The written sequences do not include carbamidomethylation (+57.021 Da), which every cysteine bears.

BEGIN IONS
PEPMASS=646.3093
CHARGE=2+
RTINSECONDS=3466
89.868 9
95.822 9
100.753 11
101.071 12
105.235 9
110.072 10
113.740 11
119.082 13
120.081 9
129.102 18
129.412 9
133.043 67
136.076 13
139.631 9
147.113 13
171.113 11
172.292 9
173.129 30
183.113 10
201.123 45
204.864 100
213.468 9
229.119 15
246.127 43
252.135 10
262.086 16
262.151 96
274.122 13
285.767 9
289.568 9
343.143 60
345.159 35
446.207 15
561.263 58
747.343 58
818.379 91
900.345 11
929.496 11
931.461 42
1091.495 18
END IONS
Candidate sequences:
  VTCLAWSPDSR (near certain)
Modified residues: only the fixed ones
Formula: C55H86N16O18S
Error: +1.1 ppm
Share of listed intensity explained: 58%
Measured neutral mass: 1290.604 Da
Fragment ions: Imm-C(cam) 133.043, a2 173.129, b2-H2O 183.113, b2 201.123, CL-CO internal 246.127, TC internal 262.086, y2 262.151, CL internal 274.122, b3-H2O 343.143, CLA internal 345.159, TCLA internal 446.207, y5 561.263, y6 747.343, y8 931.461, y9 1091.495

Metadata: Digestion was done with trypsin. MS used: Q Exactive.